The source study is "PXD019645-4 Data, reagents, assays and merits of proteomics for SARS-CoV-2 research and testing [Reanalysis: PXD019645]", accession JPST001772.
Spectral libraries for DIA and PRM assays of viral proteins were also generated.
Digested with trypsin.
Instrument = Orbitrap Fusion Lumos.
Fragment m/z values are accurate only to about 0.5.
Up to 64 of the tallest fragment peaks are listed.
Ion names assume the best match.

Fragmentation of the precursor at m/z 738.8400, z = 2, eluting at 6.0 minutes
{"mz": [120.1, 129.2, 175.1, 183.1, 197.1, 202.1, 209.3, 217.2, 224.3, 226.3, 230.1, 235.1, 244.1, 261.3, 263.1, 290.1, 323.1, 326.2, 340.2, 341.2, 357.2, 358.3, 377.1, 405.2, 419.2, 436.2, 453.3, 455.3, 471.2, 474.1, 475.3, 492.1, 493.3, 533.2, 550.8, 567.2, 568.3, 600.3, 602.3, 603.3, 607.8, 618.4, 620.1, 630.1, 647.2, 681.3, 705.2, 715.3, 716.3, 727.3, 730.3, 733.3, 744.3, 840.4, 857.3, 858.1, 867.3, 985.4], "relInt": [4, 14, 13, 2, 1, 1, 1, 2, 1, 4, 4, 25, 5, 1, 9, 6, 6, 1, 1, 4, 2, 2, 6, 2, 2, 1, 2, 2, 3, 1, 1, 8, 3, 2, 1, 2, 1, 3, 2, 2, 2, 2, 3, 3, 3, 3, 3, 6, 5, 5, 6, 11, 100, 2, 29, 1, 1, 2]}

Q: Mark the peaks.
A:
ion	m/z
y1 +R	175.1
y2 +D	290.1
y3 +E	419.2
y4 +N	533.2
y5 +N	647.2
y6 +P	744.3
y7 +L	857.3
y11²⁺	681.3
b2 +DF	263.1
b3 +N	377.1
b4 +D	492.1
b5 +K	620.1
b6 +L	733.3
y6-NH3	727.3
y7-NH3	840.4
b6-H2O	715.3
a2	235.1
immonium F	120.1

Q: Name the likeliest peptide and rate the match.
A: DFNDKLPNNEDR - 99%

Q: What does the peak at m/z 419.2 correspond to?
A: You are looking at y3 at m/z 419.2, which corresponds to the last 3 residues (EDR), charge 1+.